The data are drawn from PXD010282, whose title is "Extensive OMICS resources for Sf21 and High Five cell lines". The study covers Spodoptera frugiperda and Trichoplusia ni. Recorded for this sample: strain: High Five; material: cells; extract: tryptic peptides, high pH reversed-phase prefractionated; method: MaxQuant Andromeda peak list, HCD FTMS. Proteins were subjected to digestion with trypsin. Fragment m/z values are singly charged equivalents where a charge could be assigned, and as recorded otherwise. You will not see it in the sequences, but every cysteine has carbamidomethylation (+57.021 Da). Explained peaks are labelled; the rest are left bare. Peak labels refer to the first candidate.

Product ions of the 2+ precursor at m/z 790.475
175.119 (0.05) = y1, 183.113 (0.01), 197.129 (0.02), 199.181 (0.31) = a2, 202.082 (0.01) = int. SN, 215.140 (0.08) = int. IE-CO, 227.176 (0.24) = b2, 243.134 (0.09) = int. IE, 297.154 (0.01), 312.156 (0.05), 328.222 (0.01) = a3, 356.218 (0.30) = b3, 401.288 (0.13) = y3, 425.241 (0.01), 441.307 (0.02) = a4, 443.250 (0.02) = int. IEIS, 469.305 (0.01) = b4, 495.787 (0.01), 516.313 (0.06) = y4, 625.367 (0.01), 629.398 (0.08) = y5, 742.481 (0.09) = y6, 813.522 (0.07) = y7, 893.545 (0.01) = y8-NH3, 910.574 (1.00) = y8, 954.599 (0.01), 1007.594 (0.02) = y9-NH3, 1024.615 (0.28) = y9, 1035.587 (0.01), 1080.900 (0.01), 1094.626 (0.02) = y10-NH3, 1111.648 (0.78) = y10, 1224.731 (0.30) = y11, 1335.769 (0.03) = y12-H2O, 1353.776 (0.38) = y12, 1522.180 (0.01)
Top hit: LIEISNPALIDLIR
Certainty: 0.99
PTMs: none | Calculated mass: 1578.9345 Da | Matched intensity: 96% | Bond coverage: 11 of 13 | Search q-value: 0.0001